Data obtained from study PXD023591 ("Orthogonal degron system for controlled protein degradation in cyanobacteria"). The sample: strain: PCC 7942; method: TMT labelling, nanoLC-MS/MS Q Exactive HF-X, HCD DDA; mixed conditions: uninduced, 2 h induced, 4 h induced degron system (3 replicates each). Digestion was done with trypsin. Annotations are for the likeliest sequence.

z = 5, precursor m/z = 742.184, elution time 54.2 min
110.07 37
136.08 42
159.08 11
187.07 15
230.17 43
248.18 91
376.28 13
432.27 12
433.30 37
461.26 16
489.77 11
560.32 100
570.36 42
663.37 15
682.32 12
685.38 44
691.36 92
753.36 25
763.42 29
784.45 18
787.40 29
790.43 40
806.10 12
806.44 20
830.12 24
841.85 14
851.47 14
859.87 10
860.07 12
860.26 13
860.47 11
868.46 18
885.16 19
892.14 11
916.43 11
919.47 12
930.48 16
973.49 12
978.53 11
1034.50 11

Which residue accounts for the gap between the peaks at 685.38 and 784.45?
That is a gap of 99.07, so it matches valine (V) (residue mass 99.07).

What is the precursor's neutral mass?
With 1.00728 as the proton mass, (m/z − 1.00728) × 5 = 3705.884 Da.

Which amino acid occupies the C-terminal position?
Lysine, i.e. K.

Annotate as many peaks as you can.
imm(H) (110.07), internal-DA-CO (159.08), internal-DA (187.07), tag ion (230.17), y1 (376.28), b2 (432.27), y2 (433.30), y6^2 (461.26), y7^2 (489.77), b3 (560.32), y3 (570.36), a4 (663.37), y4 (685.38), b4 (691.36), y5 (784.45), b5 (790.43), y20^3 (806.10), y20^3 iso1 (806.44), y14^2 (851.47), b6 (919.47), y7 (978.53), b7 (1034.50)

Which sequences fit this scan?
[TMT6plex]-TTQMVEDADAESLQTRPPVVTVMGHVDHGK[TMT6plex] (confidence 99%)